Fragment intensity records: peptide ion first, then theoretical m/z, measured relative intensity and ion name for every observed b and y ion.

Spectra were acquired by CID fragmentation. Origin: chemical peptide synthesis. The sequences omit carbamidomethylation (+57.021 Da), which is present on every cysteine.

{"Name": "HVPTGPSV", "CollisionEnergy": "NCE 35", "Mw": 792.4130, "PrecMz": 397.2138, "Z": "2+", "mass_to_charge": [118.086,205.118,237.135,295.158,302.171,338.674,359.193,435.235,460.240,492.257,557.293,589.309,676.341], "height": [100,20,130,200,300,669,120,180,10,579,90,30,999], "annotation": ["y1","y2","b2","b6 2+","y3","b7 2+","y4","b4","y5","b5","y6","b6","b7"]}

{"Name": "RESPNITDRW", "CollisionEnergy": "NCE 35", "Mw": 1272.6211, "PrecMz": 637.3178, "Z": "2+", "mass_to_charge": [205.097,286.151,345.682,361.198,373.183,451.230,470.236,476.225,535.273,577.273,584.279,690.357,697.363,798.410,804.400,901.453,913.437,988.485,1117.527], "height": [20,70,50,799,80,20,10,30,320,50,120,40,220,100,20,140,999,170,80], "annotation": ["y1","b2","y5 2+","y2","b3","y7 2+","b4","y3","b9 2+","y4","b5","y5","b6","b7","y6","y7","b8","y8","y9"]}

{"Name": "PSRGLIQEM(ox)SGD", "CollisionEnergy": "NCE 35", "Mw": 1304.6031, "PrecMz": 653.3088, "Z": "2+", "mass_to_charge": [278.098,341.193,376.724,398.215,425.134,441.246,511.299,514.763,554.176,558.279,561.266,586.790,604.782,624.383,682.235,752.441,795.319,881.484,965.424,1028.519,1121.526,1208.558], "height": [86,86,34,34,121,69,293,396,103,241,17,327,52,999,207,603,121,396,69,190,52,34], "annotation": ["y3","b3","b7 2+","b4","y4","b8 2+","b5","b9 2+","y5","b10 2+","y10 2+","b11 2+","y11 2+","b6","y6","b7","y7","b8","y9","b9","y10","y11"]}

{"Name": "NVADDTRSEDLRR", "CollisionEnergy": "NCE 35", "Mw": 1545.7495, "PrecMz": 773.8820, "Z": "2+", "mass_to_charge": [444.304,466.257,516.781,559.331,574.294,686.826,688.374,716.861,988.433,1103.460,1372.645], "height": [216,54,648,216,999,108,108,243,162,351,189], "annotation": ["y3","y7 2+","y8 2+","y4","y9 2+","b12 2+","y5","y12 2+","b9","b10","b12"]}

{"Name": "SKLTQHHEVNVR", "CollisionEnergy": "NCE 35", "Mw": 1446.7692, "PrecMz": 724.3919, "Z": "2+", "mass_to_charge": [216.134,274.187,329.218,377.204,388.230,430.266,445.733,481.246,487.299,509.762,530.780,558.325,560.286,587.802,616.341,637.336,680.876,695.383,753.400,832.442,890.459,961.485,1018.518,1060.553,1119.565,1174.596,1232.649,1273.665], "height": [48,36,108,24,96,36,96,36,470,60,48,48,241,72,759,60,96,349,999,169,662,241,337,72,253,36,108,229], "annotation": ["b2","y2","b3","y6 2+","y3","b4","y7 2+","b8 2+","y4","y8 2+","b9 2+","b5","y9 2+","b10 2+","y5","b11 2+","y11 2+","b6","y6","b7","y7","b8","y8","b9","y9","b10","y10","b11"]}

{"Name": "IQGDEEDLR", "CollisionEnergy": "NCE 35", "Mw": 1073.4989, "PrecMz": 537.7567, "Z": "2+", "mass_to_charge": [175.119,242.150,288.203,299.171,388.675,403.230,414.198,417.185,481.215,532.273,543.241,661.315,672.284,776.342,787.310,833.364,900.395,961.422], "height": [50,180,250,30,20,30,40,20,220,30,10,80,20,40,170,999,30,30], "annotation": ["y1","b2","y2","b3","y6 2+","y3","b4","y7 2+","y8 2+","y4","b5","y5","b6","y6","b7","y7","b8","y8"]}

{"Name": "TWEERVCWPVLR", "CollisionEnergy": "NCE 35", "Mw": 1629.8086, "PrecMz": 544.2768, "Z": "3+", "mass_to_charge": [242.666,288.134,387.271,401.198,415.721,417.177,481.213,484.324,574.253,607.827,670.404,672.348,765.388,830.434,961.420], "height": [50,180,20,10,20,20,30,200,70,160,50,999,70,20,20], "annotation": ["y4 2+","b2","y3","b6 2+","y6 2+","b3","b7 2+","y4","b8 2+","y9 2+","y5","y10 2+","y11 2+","y6","b7"]}

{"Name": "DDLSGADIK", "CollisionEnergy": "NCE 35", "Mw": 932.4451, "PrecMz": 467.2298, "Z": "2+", "mass_to_charge": [147.113,231.061,260.197,344.145,352.203,375.224,409.716,431.177,446.261,488.199,503.282,559.236,590.314,674.263,703.398,787.347], "height": [20,220,100,320,80,60,10,280,50,10,509,40,999,90,450,50], "annotation": ["y1","b2","y2","b3","y7 2+","y3","y8 2+","b4","y4","b5","y5","b6","y6","b7","y7","b8"]}